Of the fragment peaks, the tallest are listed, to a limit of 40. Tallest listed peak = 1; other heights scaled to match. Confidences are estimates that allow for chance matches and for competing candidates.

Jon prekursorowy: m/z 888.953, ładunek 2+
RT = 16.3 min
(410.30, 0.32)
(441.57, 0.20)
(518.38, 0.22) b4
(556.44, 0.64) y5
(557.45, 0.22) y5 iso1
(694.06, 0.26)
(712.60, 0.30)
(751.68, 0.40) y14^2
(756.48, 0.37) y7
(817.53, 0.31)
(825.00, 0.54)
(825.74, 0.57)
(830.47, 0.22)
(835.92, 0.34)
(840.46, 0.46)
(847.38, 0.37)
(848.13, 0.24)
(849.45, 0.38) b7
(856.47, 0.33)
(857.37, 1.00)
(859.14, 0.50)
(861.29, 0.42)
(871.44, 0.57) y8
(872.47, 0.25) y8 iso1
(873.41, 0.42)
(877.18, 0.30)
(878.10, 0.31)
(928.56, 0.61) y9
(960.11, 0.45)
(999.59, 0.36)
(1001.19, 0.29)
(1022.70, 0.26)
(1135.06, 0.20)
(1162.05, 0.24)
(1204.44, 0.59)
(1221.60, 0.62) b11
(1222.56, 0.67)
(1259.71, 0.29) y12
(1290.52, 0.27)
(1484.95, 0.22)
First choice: FKLESEDGDSIPPSKK
Probability correct: 0.90
Calculated mass: 1775.8941 Da; Matched intensity: 30%; Bonds covered: 6 of 15; From protein: Phosducin (Pdc, P20942); Protein positions: 32-47

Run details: The sample material stems from Rattus norvegicus. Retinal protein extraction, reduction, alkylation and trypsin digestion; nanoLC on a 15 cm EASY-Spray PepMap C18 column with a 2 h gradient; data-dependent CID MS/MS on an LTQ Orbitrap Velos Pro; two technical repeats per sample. Experimental condition: strain: Brown Norway; material: retina; health: ocular hypertension; treatment: hypertonic saline episcleral vein injection; time: 3 weeks after ocular hypertension. Cleavage enzyme: trypsin. These spectra were measured on LTQ Orbitrap Velos. Fragments were measured at unit resolution, so match them within 0.5 m/z.